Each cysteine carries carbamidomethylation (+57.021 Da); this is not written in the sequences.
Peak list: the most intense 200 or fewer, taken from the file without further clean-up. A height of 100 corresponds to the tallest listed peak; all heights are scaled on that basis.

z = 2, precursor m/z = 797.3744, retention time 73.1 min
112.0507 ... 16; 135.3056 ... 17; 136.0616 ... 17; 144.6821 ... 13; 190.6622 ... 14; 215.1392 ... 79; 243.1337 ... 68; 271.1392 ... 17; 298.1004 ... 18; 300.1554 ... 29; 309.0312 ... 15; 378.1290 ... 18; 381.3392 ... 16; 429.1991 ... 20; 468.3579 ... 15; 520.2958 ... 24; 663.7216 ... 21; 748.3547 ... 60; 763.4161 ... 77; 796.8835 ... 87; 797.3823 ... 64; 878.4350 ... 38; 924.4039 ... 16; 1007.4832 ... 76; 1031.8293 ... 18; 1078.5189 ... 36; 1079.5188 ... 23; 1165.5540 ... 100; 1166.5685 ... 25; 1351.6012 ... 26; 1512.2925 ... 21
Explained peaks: 520.2958 [y4] | 763.4161 [y7] | 878.4350 [y8] | 1007.4832 [y9] | 1078.5189 [y10] | 1165.5540 [y11] | 1351.6012 [y13] | 243.1337 [b2] | 300.1554 [b3] | 429.1991 [b4] | 215.1392 [a2] | 1079.5188 [y10 isotope]
First choice: LEGESAEDGSVMTLR, 99%
Modified residues: none
Formula: C64H108N18O27S
Mass error: -0.6 ppm
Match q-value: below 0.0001
Taxon: Escherichia coli
Residues the ladder does not order: L1-E2, G9-V11, M12-R15

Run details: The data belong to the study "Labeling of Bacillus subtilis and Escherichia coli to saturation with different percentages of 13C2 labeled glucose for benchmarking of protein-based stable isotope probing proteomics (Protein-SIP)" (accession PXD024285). Species in the dataset: Escherichia coli and Bacillus subtilis subsp. subtilis 6051-HGW. Recorded for this sample: strain: K12; material: cells; medium: M9 minimal medium with glucose; treatment: glucose-2-13C labeling; dose: 0% 13C2 glucose (natural abundance). The protease here was trypsin. The measurements used Q Exactive Plus as the mass spectrometer and HCD for fragmentation.